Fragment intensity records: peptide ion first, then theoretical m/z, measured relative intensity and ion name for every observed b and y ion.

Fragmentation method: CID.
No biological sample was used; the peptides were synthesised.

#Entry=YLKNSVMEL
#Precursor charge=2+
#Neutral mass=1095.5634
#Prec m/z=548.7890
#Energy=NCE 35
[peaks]
(260.150, 2) <b4^2>
(261.145, 42) <y2>
(277.155, 26) <b2>
(392.185, 32) <y3>
(405.250, 11) <b3>
(418.720, 25) <b7^2>
(483.242, 100) <b8^2>
(491.253, 8) <y4>
(519.293, 6) <b4>
(578.285, 2) <y5>
(606.325, 5) <b5>
(692.328, 11) <y6>
(705.393, 56) <b6>
(820.423, 100) <y7>
(836.433, 76) <b7>
(933.507, 5) <y8>
(965.476, 30) <b8>

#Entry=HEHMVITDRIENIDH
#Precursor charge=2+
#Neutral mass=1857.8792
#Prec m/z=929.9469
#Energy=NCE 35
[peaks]
(267.109, 3) <b2>
(271.104, 3) <y2>
(384.188, 4) <y3>
(404.168, 1) <b3>
(498.231, 9) <y4>
(535.208, 4) <b4>
(616.814, 4) <b10^2>
(627.273, 3) <y5>
(634.277, 10) <b5>
(681.335, 9) <b11^2>
(728.367, 6) <y12^2>
(738.357, 14) <b12^2>
(740.357, 5) <y6>
(747.361, 13) <b6>
(794.899, 34) <b13^2>
(796.896, 87) <y13^2>
(848.408, 5) <b7>
(852.412, 100) <b14^2>
(861.417, 51) <y14^2>
(896.458, 27) <y7>
(963.435, 18) <b8>
(1011.485, 4) <y8>
(1112.533, 14) <y9>
(1119.536, 3) <b9>
(1225.617, 10) <y10>
(1232.620, 6) <b10>
(1324.686, 11) <y11>
(1361.663, 18) <b11>
(1455.726, 8) <y12>
(1475.706, 5) <b12>
(1588.790, 14) <b13>
(1592.785, 9) <y13>
(1703.817, 10) <b14>

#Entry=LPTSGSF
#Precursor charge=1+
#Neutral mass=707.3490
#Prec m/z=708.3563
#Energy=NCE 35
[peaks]
(211.144, 4) <b2>
(253.118, 3) <y2>
(310.140, 4) <y3>
(312.192, 25) <b3>
(397.172, 5) <y4>
(399.224, 17) <b4>
(456.245, 33) <b5>
(498.219, 20) <y5>
(543.277, 53) <b6>
(595.272, 100) <y6>

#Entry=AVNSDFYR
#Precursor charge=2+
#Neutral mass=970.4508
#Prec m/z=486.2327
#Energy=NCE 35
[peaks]
(171.113, 24) <b2>
(175.119, 14) <y1>
(285.156, 10) <b3>
(338.182, 7) <y2>
(344.158, 1) <y5^2>
(372.188, 13) <b4>
(401.180, 27) <y6^2>
(450.714, 7) <y7^2>
(600.278, 15) <y4>
(634.283, 4) <b6>
(687.310, 26) <y5>
(797.346, 7) <b7>
(801.353, 100) <y6>

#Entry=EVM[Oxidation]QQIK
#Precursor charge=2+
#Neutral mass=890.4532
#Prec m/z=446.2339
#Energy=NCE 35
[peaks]
(147.113, 4) <y1>
(229.118, 2) <b2>
(258.661, 2) <y4^2>
(260.197, 2) <y2>
(332.178, 100) <y5^2>
(381.713, 1) <y6^2>
(388.255, 2) <y3>
(516.314, 5) <y4>
(663.349, 2) <y5>
(745.355, 1) <b6>

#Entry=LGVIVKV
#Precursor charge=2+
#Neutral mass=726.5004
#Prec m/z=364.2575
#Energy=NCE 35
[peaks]
(118.086, 14) <y1>
(171.113, 34) <b2>
(246.181, 17) <y2>
(270.181, 45) <b3>
(279.205, 40) <y5^2>
(305.718, 30) <b6^2>
(307.715, 4) <y6^2>
(345.250, 46) <y3>
(383.265, 17) <b4>
(458.334, 100) <y4>
(482.334, 25) <b5>
(557.402, 63) <y5>
(610.429, 39) <b6>
(614.424, 49) <y6>

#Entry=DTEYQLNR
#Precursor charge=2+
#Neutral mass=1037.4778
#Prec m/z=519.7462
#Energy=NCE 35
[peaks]
(175.119, 15) <y1>
(217.082, 20) <b2>
(265.656, 2) <y4^2>
(289.162, 36) <y2>
(346.124, 24) <b3>
(347.188, 9) <y5^2>
(402.246, 61) <y3>
(411.709, 21) <y6^2>
(462.233, 48) <y7^2>
(509.188, 27) <b4>
(530.305, 58) <y4>
(637.246, 21) <b5>
(693.368, 100) <y5>
(750.330, 27) <b6>
(822.410, 57) <y6>
(864.373, 14) <b7>

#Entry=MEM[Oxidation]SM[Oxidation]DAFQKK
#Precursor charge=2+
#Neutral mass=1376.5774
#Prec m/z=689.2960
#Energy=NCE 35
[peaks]
(261.090, 11) <b2>
(275.208, 21) <y2>
(403.266, 11) <y3>
(408.126, 11) <b3>
(485.737, 18) <y8^2>
(495.158, 7) <b4>
(550.335, 50) <y4>
(559.254, 100) <y9^2>
(616.243, 39) <b10^2>
(621.372, 57) <y5>
(623.776, 25) <y10^2>
(642.193, 18) <b5>
(736.399, 14) <y6>
(757.220, 32) <b6>
(828.257, 18) <b7>
(883.434, 21) <y7>
(970.466, 32) <y8>
(975.326, 14) <b8>
(1103.384, 39) <b9>
(1117.502, 21) <y9>
(1231.479, 25) <b10>

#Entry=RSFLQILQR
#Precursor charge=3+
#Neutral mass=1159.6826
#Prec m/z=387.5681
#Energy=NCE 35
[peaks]
(175.119, 37) <y1>
(208.634, 11) <y3^2>
(244.140, 2) <b2>
(252.650, 6) <b4^2>
(265.176, 25) <y4^2>
(303.178, 41) <y2>
(316.679, 97) <b5^2>
(329.206, 11) <y5^2>
(373.221, 100) <b6^2>
(391.209, 4) <b3>
(416.262, 95) <y3>
(429.763, 49) <b7^2>
(459.282, 4) <y7^2>
(493.793, 6) <b8^2>
(502.798, 3) <y8^2>
(504.293, 32) <b4>
(529.346, 84) <y4>
(632.352, 45) <b5>
(657.404, 3) <y5>
(745.436, 14) <b6>

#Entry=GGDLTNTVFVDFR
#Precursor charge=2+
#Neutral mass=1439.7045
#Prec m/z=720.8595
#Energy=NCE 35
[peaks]
(230.077, 1) <b3>
(322.187, 33) <y2>
(343.161, 5) <b4>
(437.214, 46) <y3>
(444.209, 12) <b5>
(536.283, 26) <y4>
(549.783, 1) <y9^2>
(558.252, 10) <b6>
(606.325, 4) <y10^2>
(659.299, 8) <b7>
(663.838, 2) <y11^2>
(683.351, 100) <y5>
(692.349, 3) <y12^2>
(758.368, 23) <b8>
(782.420, 33) <y6>
(883.467, 22) <y7>
(905.436, 11) <b9>
(997.510, 33) <y8>
(1004.505, 30) <b10>
(1098.558, 30) <y9>
(1119.532, 14) <b11>
(1266.600, 4) <b12>

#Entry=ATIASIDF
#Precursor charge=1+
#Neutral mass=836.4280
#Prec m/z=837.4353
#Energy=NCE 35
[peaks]
(281.113, 4) <y2>
(286.176, 4) <b3>
(357.213, 13) <b4>
(394.197, 1) <y3>
(444.245, 13) <b5>
(481.229, 10) <y4>
(552.266, 16) <y5>
(557.329, 42) <b6>
(665.350, 13) <y6>
(672.356, 100) <b7>